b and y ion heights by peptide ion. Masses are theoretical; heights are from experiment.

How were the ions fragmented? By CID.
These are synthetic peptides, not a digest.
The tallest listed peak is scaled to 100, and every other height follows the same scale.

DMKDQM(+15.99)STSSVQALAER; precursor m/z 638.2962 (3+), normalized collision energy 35
244.645=2 (y4 2+);
247.075=2 (b2);
304.162=16 (y2);
344.193=8 (y6 2+);
375.170=66 (b3);
383.149=2 (b6 2+);
393.727=5 (y7 2+);
426.665=2 (b7 2+);
437.243=3 (y8 2+);
477.189=8 (b8 2+);
480.759=8 (y9 2+);
488.283=47 (y4);
490.197=3 (b4);
520.705=3 (b9 2+);
531.283=4 (y10 2+);
559.320=59 (y5);
564.221=9 (b10 2+);
574.799=6 (y11 2+);
613.755=18 (b11 2+);
618.255=9 (b5);
648.317=3 (y12 2+);
677.784=43 (b12 2+);
687.378=100 (y6);
712.346=3 (y13 2+);
713.303=55 (b13 2+);
765.291=9 (b6);
769.859=83 (y14 2+);
786.447=14 (y7);
805.363=30 (b15 2+);
833.907=13 (y15 2+);
852.323=10 (b7);
869.885=18 (b16 2+);
873.479=14 (y8);
953.370=8 (b8);
960.511=16 (y9);
1040.402=4 (b9);
1061.559=2 (y10);
1127.434=4 (b10);
1148.591=2 (y11);
1226.503=8 (b11)

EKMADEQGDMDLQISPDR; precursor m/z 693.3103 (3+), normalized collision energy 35
237.619=1 (y4 2+);
258.145=3 (b2);
294.161=1 (y5 2+);
358.190=5 (y6 2+);
387.199=27 (y3);
389.185=2 (b3);
414.732=6 (y7 2+);
416.679=1 (b7 2+);
445.190=1 (b8 2+);
460.222=3 (b4);
472.246=2 (y8 2+);
474.231=100 (y4);
502.703=4 (b9 2+);
537.766=6 (y9 2+);
568.223=3 (b10 2+);
575.249=6 (b5);
587.315=76 (y5);
595.280=1 (y10 2+);
623.790=5 (y11 2+);
625.737=10 (b11 2+);
682.279=21 (b12 2+);
687.820=2 (y12 2+);
704.292=5 (b6);
715.373=34 (y6);
746.308=45 (b13 2+);
752.341=2 (y13 2+);
802.850=56 (b14 2+);
809.854=3 (y14 2+);
828.457=9 (y7);
832.351=7 (b7);
845.373=3 (y15 2+);
846.366=26 (b15 2+);
889.372=3 (b8);
910.893=3 (y16 2+);
943.484=6 (y8);
952.406=3 (b17 2+);
974.941=2 (y17 2+);
1004.399=5 (b9);
1074.525=2 (y9);
1135.439=3 (b10);
1246.573=1 (y11);
1250.466=6 (b11);
1363.550=6 (b12)

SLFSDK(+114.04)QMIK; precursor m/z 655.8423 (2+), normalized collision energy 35
201.123=3 (b2);
260.197=4 (y2);
348.192=5 (b3);
391.237=4 (y3);
435.224=2 (b4);
438.734=1 (y6 2+);
482.250=5 (y7 2+);
519.296=6 (y4);
550.251=4 (b5);
555.784=100 (y8 2+);
612.326=4 (y9 2+);
761.434=14 (y5);
792.389=4 (b6);
876.461=12 (y6);
920.447=4 (b7);
963.493=35 (y7);
1051.488=6 (b8);
1110.561=16 (y8);
1164.572=16 (b9)

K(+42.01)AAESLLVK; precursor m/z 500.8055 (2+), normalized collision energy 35
147.113=6 (y1);
242.150=25 (b2);
246.181=9 (y2);
313.187=20 (b3);
359.265=16 (y3);
415.753=2 (y8 2+);
427.753=2 (b8 2+);
442.230=12 (b4);
472.349=45 (y4);
529.262=2 (b5);
559.381=18 (y5);
642.346=5 (b6);
688.424=26 (y6);
755.430=8 (b7);
759.461=100 (y7);
830.498=17 (y8);
854.498=16 (b8)

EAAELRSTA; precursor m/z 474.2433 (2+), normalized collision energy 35
191.103=9 (y2);
201.087=33 (b2);
272.124=4 (b3);
278.135=12 (y3);
338.685=9 (y6 2+);
374.203=24 (y7 2+);
379.196=7 (b7 2+);
401.167=11 (b4);
409.722=3 (y8 2+);
429.719=44 (b8 2+);
434.236=75 (y4);
514.251=5 (b5);
547.320=100 (y5);
670.352=5 (b6);
676.362=18 (y6);
747.400=18 (y7);
757.384=6 (b7);
858.432=5 (b8)

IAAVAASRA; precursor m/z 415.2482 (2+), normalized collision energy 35
185.128=21 (b2);
246.156=5 (y2);
256.166=18 (b3);
323.188=6 (y7 2+);
333.188=15 (y3);
355.234=42 (b4);
370.724=100 (b8 2+);
404.225=40 (y4);
426.271=18 (b5);
475.262=94 (y5);
497.308=11 (b6);
574.331=21 (y6);
584.340=4 (b7);
645.368=44 (y7);
716.405=3 (y8);
740.441=6 (b8)

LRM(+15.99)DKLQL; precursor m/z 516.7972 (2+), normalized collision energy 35
251.173=2 (y4 2+);
260.160=12 (y2);
270.192=6 (b2);
330.679=3 (b5 2+);
373.245=8 (y3);
382.205=3 (y6 2+);
387.221=12 (b6 2+);
417.228=5 (b3);
451.250=100 (b7 2+);
460.255=50 (y7 2+);
501.340=8 (y4);
532.255=9 (b4);
616.366=3 (y5);
660.350=11 (b5);
763.402=3 (y6);
773.434=16 (b6);
901.492=3 (b7)

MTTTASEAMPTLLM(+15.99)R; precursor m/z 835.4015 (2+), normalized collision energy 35
322.154=2 (y2);
435.238=6 (y3);
506.228=2 (b5);
548.323=3 (y4);
593.260=1 (b6);
649.370=2 (y5);
668.834=2 (y12 2+);
719.357=2 (y13 2+);
722.303=5 (b7);
746.423=100 (y6);
793.340=11 (b8);
877.463=33 (y7);
924.380=21 (b9);
948.501=24 (y8);
1021.433=1 (b10);
1077.543=7 (y9);
1122.481=1 (b11);
1164.575=22 (y10);
1235.565=8 (b12);
1336.660=2 (y12);
1348.649=2 (b13);
1495.684=2 (b14)

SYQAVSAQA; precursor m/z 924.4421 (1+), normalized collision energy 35
379.161=6 (b3);
450.198=13 (b4);
475.251=5 (y5);
546.288=4 (y6);
549.267=52 (b5);
636.299=19 (b6);
674.347=6 (y7);
707.336=53 (b7);
835.394=100 (b8);
837.410=1 (y8)

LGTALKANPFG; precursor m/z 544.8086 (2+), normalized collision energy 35
223.108=3 (y2);
272.160=7 (b3);
320.160=55 (y3);
343.198=12 (b4);
434.203=55 (y4);
456.282=22 (b5);
459.756=26 (y9 2+);
488.267=5 (y10 2+);
505.241=10 (y5);
507.293=100 (b10 2+);
584.377=9 (b6);
633.336=50 (y6);
655.414=9 (b7);
746.420=55 (y7);
769.457=76 (b8);
817.457=21 (y8);
918.504=7 (y9);
975.526=5 (y10)

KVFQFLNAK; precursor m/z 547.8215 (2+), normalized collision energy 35
218.150=5 (y2);
228.171=7 (b2);
332.193=10 (y3);
375.239=6 (b3);
434.240=2 (y7 2+);
445.277=10 (y4);
503.298=3 (b4);
592.345=19 (y5);
650.366=5 (b5);
720.404=16 (y6);
763.450=9 (b6);
867.472=100 (y7);
877.493=6 (b7);
948.530=10 (b8);
966.541=53 (y8)

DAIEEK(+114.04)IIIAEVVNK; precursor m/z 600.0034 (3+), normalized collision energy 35
187.071=1 (b2);
261.156=19 (y2);
294.671=2 (y5 2+);
300.155=6 (b3);
330.190=5 (y6 2+);
360.224=15 (y3);
386.732=9 (y7 2+);
400.693=3 (b6 2+);
429.198=8 (b4);
443.274=15 (y8 2+);
457.235=14 (b7 2+);
459.293=11 (y4);
499.816=19 (y9 2+);
513.777=52 (b8 2+);
558.241=10 (b5);
570.319=39 (b9 2+);
588.335=100 (y5);
605.838=6 (b10 2+);
620.885=5 (y10 2+);
659.372=43 (y6);
670.359=23 (b11 2+);
685.406=10 (y11 2+);
719.893=23 (b12 2+);
749.927=11 (y12 2+);
769.427=53 (b13 2+);
772.456=35 (y7);
800.378=10 (b6);
806.469=9 (y13 2+);
826.449=10 (b14 2+);
841.988=4 (y14 2+);
885.540=8 (y8);
913.463=19 (b7);
998.624=2 (y9);
1026.547=14 (b8);
1139.631=3 (b9);
1339.710=1 (b11);
1498.848=1 (y12)